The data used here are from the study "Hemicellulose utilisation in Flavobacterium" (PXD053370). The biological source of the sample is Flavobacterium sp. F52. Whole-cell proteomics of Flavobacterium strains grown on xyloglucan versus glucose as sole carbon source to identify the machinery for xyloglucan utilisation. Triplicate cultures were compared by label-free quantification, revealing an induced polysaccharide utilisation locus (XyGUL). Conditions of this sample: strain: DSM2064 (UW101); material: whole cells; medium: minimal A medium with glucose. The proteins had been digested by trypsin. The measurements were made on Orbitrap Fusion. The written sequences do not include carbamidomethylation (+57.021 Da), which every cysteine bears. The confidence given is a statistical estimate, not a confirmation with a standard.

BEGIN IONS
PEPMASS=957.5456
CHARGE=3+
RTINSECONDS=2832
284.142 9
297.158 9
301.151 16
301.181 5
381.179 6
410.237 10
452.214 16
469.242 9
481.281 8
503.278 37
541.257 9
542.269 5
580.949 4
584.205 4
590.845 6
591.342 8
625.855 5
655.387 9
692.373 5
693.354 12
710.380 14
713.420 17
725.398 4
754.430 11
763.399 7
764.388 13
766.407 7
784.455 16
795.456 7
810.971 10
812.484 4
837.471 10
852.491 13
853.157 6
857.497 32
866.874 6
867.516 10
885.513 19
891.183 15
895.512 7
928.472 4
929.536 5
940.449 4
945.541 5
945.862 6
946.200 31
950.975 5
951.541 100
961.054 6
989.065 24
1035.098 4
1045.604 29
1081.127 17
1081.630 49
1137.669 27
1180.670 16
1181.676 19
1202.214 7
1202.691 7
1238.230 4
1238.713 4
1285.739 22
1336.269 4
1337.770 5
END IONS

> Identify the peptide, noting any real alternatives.
QATPAQIALGWLLAQKPWIAPIPGTTK
Estimated probability: 99%

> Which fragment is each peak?
b3+ 301.15; b4-NH3+ 381.18; internal-PAQI 410.24; b5-NH3+ 452.21; b5+ 469.24; y5+ 503.28; y11++ 590.85; y11++ isotope 591.34; b7-H2O+ 692.37; b7-NH3+ 693.35; b7+ 710.38; y7+ 713.42; y14++ 754.43; b8-H2O+ 763.40; b8-NH3+ 764.39; y8+ 784.46; y15++ 810.97; b16-NH3++ 837.47; y24+++ 857.50; y16++ 867.52; b17-H2O++ 885.51; y25+++ 891.18; b10+ 951.54; y18++ 989.07; b19-H2O++ 1035.10; y19++ 1045.60; y20++ 1081.13; y21++ 1137.67; y11+ 1180.67; y11+ isotope 1181.68; y24++ 1285.74; y25++ 1336.27